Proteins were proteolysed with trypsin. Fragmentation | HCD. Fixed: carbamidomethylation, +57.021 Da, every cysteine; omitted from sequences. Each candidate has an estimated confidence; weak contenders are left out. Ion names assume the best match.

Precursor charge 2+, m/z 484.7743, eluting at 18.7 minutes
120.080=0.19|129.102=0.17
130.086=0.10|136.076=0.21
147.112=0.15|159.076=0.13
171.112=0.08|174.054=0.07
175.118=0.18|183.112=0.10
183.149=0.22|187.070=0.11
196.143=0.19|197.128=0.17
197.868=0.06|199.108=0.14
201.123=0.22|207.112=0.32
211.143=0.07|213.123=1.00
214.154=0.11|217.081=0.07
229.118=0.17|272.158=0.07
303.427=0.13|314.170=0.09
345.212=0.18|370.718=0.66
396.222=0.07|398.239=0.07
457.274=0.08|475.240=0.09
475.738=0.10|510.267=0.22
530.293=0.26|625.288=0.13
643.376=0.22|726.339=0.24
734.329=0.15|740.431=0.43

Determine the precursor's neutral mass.
(m/z − 1.00728) × 2 = 967.534 Da.

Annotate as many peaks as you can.
147.11 (y1 +K); 345.21 (y3 +PT); 530.29 (y5 +GQ); 643.38 (y6 +L); 740.43 (y7 +P); 370.72 (y7^2+); 229.12 (b2 +ID); 129.10 (y1-H2O); 130.09 (y1-NH3); 201.12 (a2); 396.22 (int. PLGQ)

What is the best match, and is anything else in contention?
IDPLGQPTK (prob. 0.98)

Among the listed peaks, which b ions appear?
b2.

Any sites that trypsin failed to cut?
No, none.

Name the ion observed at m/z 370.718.
The peak at m/z 370.718 comes from y7^2+, that is, the last 7 residues (PLGQPTK), charge 2+.

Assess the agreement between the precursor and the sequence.
Error +0.2 ppm vs. calculated m/z 484.7742.